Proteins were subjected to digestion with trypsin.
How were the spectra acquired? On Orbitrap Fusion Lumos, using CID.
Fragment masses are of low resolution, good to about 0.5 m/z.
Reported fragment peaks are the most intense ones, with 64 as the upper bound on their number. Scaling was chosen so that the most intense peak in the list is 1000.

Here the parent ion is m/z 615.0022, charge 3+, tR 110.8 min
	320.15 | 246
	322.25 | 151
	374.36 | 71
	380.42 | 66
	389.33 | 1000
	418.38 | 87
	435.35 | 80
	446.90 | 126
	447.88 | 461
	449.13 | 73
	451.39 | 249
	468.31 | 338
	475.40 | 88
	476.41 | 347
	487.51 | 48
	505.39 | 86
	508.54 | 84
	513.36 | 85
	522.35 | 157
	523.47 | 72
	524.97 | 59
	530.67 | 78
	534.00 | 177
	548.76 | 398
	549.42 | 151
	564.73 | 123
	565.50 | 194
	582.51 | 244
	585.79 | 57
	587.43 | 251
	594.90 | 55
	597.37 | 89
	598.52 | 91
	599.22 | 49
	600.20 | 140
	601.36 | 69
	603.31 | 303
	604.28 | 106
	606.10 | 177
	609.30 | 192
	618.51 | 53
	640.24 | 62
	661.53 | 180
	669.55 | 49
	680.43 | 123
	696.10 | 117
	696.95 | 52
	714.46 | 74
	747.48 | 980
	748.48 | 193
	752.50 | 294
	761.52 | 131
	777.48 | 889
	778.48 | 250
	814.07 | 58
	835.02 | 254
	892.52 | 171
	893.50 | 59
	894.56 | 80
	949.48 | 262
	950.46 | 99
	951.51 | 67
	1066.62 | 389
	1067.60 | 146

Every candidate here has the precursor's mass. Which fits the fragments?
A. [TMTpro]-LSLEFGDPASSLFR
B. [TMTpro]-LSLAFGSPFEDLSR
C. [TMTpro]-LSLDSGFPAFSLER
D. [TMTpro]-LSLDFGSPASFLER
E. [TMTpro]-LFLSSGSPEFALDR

Option A: [TMTpro]-LSLEFGDPASSLFR.

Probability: 99%
Ions assigned:
y2 322.25
y7-H2O++ 380.42
y7++ 389.33
b1 418.38
y3 435.35
y8++ 446.90
b5++ 447.88
y9++ 475.40
b6++ 476.41
b2 505.39
y4 522.35
y4 13C 523.47
b7-H2O++ 524.97
b7++ 534.00
y10++ 548.76
b8++ 582.51
b3 618.51
y6 680.43
b11-H2O++ 696.10
b4 747.48
b4 13C 748.48
b12-H2O++ 752.50
b12++ 761.52
y7 777.48
y7 13C 778.48
b13++ 835.02
y8 892.52
y8 13C 893.50
b5 894.56
y9 949.48
y9 13C 950.46
b7 1066.62
b7 13C 1067.60